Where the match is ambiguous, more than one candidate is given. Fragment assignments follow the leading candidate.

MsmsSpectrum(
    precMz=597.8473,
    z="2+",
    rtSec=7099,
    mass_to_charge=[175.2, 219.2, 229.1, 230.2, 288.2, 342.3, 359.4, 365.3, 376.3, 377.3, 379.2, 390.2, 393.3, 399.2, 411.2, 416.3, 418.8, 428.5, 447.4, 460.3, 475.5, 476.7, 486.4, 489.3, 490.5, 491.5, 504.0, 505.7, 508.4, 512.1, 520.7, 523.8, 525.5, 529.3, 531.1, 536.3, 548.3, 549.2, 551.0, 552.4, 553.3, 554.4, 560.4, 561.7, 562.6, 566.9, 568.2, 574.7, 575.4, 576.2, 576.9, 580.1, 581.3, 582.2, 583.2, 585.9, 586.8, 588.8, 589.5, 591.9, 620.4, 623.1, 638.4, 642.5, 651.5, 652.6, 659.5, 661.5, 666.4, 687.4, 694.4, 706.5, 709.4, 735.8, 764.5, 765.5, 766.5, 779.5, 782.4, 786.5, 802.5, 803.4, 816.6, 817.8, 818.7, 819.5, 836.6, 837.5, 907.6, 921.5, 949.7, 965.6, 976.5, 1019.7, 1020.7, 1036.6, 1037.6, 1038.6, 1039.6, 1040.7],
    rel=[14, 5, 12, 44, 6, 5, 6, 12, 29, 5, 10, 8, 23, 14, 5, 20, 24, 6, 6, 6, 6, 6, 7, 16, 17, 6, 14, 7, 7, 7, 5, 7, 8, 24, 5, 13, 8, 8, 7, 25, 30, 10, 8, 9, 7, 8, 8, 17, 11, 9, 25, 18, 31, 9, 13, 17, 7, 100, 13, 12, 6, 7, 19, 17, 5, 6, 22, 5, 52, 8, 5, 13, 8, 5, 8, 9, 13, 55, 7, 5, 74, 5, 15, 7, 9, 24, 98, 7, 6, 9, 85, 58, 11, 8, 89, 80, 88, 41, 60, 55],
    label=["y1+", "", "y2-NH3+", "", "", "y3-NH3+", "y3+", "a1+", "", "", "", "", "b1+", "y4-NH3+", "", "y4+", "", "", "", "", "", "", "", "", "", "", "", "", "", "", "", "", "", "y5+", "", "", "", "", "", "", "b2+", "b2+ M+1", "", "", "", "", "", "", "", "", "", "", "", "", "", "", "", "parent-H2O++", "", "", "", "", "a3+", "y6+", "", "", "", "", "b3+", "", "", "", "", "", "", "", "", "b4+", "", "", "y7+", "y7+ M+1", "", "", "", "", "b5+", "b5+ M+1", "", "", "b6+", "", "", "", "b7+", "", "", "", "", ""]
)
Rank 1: (tmt)-YC(cam)ILGLAR
Certainty: 99%
Modified residues: a TMT 6/10/11-plex tag on the N-terminus and carbamidomethylation on C2 | Molecular formula: C51[13C]4H92N13[15N]O13S | Calculated monoisotopic mass: 1193.6794 Da | Matched intensity: 40% | From protein: Protein Aster-A (GRAMD1A, Q96CP6) | Order not fixed by the main ion series: none

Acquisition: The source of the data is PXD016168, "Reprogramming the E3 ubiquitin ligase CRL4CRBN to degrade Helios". The sample was taken from Homo sapiens. The sample: run type: fraction series; strain: Jurkat; material: cells; health: T-cell acute lymphoblastic leukemia cell line; time: 4 hours; tmt channels: vehicle (DMSO) x3, ALV1 1 µM, ALV2 1 µM; fraction: 14. Digestion protease: trypsin. Mass spectrometer: Orbitrap Fusion Lumos. Fragmentation method: CID. Expect fragment mass errors of up to 0.5 m/z.